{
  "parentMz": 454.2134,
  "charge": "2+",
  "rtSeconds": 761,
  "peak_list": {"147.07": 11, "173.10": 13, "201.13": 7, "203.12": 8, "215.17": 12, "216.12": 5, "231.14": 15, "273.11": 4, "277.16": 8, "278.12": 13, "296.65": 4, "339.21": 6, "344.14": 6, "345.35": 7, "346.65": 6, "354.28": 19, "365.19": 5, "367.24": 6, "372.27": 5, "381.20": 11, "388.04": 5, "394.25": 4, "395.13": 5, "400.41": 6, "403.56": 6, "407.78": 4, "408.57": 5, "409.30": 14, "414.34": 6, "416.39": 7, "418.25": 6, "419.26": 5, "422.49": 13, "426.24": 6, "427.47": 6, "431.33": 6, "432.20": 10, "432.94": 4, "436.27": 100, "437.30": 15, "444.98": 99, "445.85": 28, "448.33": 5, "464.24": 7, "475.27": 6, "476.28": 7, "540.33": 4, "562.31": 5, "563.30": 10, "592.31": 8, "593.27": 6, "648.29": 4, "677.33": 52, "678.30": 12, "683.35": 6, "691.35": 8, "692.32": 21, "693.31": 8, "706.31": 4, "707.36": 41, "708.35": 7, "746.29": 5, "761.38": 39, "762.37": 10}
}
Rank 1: ASGEMNSVL
Est. probability: 75%
Also possible: none
Precursor neutral mass: 906.412 Da
Ions assigned:
- 231.14: y_2
- 432.20: y_4
- 563.30: y_5
- 692.32: y_6
- 216.12: b_3
- 476.28: b_5
- 677.33: b_7
- 444.98: precursor-H2O 2+
- 678.30: b_7 M+1
- 693.31: y_6 M+1

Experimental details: Taxon: Homo sapiens. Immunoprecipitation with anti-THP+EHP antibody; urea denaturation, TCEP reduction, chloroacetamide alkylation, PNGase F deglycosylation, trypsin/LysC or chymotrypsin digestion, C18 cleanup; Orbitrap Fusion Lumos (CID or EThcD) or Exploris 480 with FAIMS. Sample details: method: Orbitrap Fusion Lumos, chymotrypsin digest, CID. Digestion enzyme: chymotrypsin. Fragmented by CID. Fragments were measured at unit resolution, so match them within 0.5 m/z.